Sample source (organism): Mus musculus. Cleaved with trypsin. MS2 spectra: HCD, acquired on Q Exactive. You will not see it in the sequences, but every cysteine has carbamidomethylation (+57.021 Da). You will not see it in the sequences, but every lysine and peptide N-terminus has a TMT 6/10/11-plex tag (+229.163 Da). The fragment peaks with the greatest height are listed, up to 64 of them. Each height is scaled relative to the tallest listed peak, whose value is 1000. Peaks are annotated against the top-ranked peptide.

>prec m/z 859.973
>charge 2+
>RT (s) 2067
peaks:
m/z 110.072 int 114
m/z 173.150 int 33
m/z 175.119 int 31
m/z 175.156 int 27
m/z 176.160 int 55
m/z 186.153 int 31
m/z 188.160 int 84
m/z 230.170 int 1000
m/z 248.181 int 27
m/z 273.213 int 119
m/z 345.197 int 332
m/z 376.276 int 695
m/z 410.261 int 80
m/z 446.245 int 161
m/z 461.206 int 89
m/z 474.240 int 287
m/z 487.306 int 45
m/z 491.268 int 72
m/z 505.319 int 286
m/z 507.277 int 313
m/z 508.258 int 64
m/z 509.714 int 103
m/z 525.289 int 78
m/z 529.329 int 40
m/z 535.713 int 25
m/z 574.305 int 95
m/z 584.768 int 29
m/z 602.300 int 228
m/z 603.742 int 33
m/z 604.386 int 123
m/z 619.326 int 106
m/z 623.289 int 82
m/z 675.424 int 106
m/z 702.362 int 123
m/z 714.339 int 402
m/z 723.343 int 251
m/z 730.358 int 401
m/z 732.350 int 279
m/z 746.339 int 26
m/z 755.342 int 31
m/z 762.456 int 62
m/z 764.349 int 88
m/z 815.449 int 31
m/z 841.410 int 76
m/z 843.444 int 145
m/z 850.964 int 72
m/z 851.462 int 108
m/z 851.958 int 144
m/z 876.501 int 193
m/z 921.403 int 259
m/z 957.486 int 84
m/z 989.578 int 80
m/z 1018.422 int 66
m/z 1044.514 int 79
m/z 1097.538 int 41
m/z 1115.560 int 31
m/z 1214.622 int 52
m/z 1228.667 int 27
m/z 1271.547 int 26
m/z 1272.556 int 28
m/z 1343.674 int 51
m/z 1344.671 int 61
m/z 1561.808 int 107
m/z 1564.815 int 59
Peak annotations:
- 230.170: tag ion
- 345.197: b1
- 376.276: y1
- 446.245: a2
- 474.240: b2
- 487.306: y2-H2O
- 505.319: y2
- 574.305: a3
- 602.300: b3
- 604.386: y3
- 675.424: y4
- 702.362: a4
- 730.358: b4
- 762.456: y5
- 815.449: a5
- 843.444: b5
- 850.964: precursor-H2O++
- 851.462: precursor-NH3++
- 851.958: precursor-NH3++ iso1
- 876.501: y6
- 957.486: b6
- 989.578: y7
- 1044.514: b7
- 1097.538: b8-H2O
- 1115.560: b8
- 1214.622: b9
- 1228.667: y9-NH3
- 1343.674: b10
- 1344.671: b10 iso1
Ranked matches:
- DEQQINSAVEK (confident, 99%)
Chemical formula: C67[13C]8H125N17[15N]2O26
Monoisotopic mass: 1717.9252 Da
Intensity explained: 61%
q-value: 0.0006
Neutral mass: 1717.931 Da